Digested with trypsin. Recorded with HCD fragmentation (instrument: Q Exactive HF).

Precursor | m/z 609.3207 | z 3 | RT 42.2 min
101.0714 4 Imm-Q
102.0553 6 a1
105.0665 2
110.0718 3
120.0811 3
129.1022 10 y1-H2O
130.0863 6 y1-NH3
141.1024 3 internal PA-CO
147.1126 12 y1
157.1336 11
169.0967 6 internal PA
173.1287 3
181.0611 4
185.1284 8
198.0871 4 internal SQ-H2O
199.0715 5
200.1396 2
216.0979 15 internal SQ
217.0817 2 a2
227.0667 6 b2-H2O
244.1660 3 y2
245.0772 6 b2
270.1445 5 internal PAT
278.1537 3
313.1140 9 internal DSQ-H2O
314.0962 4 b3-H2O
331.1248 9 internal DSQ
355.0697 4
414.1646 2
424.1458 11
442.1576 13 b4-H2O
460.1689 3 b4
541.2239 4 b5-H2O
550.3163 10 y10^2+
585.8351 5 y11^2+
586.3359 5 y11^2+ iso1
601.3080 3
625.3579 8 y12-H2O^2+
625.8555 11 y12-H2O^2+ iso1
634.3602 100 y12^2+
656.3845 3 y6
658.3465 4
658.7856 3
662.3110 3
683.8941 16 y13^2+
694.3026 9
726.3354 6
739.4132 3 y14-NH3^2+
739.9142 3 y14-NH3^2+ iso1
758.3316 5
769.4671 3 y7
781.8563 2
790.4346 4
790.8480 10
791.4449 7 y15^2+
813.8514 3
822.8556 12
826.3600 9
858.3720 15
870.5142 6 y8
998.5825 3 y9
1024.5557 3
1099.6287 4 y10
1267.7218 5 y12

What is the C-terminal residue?
Lysine, i.e. K.

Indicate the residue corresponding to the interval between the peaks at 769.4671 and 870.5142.
A gap of 101.0471 fits threonine (T), residue mass 101.0477.

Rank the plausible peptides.
EDSQVPATQTLQRAGPK
Confidence: almost certain

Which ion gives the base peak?
m/z: 634.3602 | Ion: y12^2+ | Description: the last 12 residues (PATQTLQRAGPK), charge 2+

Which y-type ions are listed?
y1, y2, y6, y7, y8, y9, y10, y11, y12, y13 and y15.